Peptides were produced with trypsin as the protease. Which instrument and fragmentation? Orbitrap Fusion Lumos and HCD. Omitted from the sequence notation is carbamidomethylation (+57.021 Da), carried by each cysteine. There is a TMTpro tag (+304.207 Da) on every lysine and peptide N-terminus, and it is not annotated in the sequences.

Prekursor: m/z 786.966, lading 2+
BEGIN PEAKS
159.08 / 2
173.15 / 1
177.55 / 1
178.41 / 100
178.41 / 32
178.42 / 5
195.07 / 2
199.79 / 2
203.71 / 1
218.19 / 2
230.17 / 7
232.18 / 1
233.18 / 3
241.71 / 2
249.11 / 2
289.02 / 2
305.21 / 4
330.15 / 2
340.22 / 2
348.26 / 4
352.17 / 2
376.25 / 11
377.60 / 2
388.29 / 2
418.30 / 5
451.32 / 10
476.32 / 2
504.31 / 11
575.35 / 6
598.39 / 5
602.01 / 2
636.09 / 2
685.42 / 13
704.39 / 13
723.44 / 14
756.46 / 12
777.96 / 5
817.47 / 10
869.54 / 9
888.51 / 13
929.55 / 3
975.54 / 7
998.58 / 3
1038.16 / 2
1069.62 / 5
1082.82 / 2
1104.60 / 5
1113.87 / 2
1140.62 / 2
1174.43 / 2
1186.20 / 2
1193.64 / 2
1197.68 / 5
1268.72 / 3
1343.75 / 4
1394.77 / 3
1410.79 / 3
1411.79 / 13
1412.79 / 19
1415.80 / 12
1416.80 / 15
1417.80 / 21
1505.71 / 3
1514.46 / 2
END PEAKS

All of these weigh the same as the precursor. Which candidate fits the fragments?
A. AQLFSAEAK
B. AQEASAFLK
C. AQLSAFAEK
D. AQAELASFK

Selected: D, AQAELASFK.

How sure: 0.99
Labelled peaks:
| m/z | ion |
|---|---|
| 888.51 | b6 |
| 704.39 | b4 |
| 685.42 | y3 |
| 756.46 | y4 |
| 504.31 | b2 |
| 376.25 | b1 |
| 817.47 | b5 |
| 451.32 | y1 |
| 869.54 | y5 |
| 975.54 | b7 |
| 575.35 | b3 |
| 1104.60 | b8-H2O |
| 1069.62 | y7 |
| 1197.68 | y8 |
| 598.39 | y2 |
| 777.96 | parent-H2O 2+ |
| 348.26 | a1 |
| 305.21 | tag ion |
| 998.58 | y6 |
| 476.32 | a2 |